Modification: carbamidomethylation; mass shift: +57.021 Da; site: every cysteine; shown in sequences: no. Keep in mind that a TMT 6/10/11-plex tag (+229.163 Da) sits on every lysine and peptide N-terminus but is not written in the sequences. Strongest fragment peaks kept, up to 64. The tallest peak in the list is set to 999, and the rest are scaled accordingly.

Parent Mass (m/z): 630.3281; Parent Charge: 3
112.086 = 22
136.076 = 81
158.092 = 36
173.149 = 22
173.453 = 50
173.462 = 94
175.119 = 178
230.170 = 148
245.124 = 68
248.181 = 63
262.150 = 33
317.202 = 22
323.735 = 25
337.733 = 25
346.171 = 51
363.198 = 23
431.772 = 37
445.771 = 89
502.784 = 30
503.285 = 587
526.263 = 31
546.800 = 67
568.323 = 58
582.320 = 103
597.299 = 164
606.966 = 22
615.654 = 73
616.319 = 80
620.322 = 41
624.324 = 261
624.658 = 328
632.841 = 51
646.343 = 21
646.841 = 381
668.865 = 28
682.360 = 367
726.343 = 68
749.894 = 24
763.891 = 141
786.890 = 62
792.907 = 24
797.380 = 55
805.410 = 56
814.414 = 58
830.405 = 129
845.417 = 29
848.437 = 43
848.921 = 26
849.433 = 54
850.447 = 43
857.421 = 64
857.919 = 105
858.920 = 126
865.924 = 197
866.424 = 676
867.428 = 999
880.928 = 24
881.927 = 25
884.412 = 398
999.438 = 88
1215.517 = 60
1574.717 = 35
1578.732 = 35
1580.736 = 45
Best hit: SKSEDSAEAYTSR
Probability: 0.99
Modified residues: only the fixed ones; Chemical formula: C73[13C]8H131N19[15N]2O30; Cleavages seen: 11 of 12; Protein: Disintegrin and metalloproteinase domain-containing protein 32 (ADAM32, Q8TC27); Taxon: Homo sapiens
Identified fragments: 503.285 -> b5++ | 884.412 -> y8 | 646.841 -> b8++ | 682.360 -> b9++ | 624.658 -> prec-H2O+++ isotope | 624.324 -> prec-H2O+++ | 175.119 -> y1 | 597.299 -> y5 | 230.170 -> tag ion | 763.891 -> b10++ | 582.320 -> b7++ | 445.771 -> b4++ | 999.438 -> y9 | 136.076 -> immonium Y | 726.343 -> y6 | 245.124 -> y2-NH3 | 546.800 -> b6++ | 786.890 -> y12++ | 1215.517 -> y11 | 814.414 -> b11++ | 805.410 -> b11-H2O++ | 797.380 -> y7 | 346.171 -> y3-NH3 | 158.092 -> y1-NH3 | 262.150 -> y2 | 526.263 -> y4 | 848.921 -> b12-H2O++ | 337.733 -> b2++ | 363.198 -> y3 | 112.086 -> immonium R-NH3 | 317.202 -> b1

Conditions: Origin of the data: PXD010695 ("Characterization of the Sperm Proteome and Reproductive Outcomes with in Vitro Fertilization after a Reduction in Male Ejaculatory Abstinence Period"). The sample derives from Homo sapiens. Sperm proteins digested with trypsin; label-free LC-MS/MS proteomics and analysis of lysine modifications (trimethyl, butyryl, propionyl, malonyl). Sample details: material: sperm from semen; clinical group: normal. The protease here was trypsin. Setup: Orbitrap Fusion, HCD.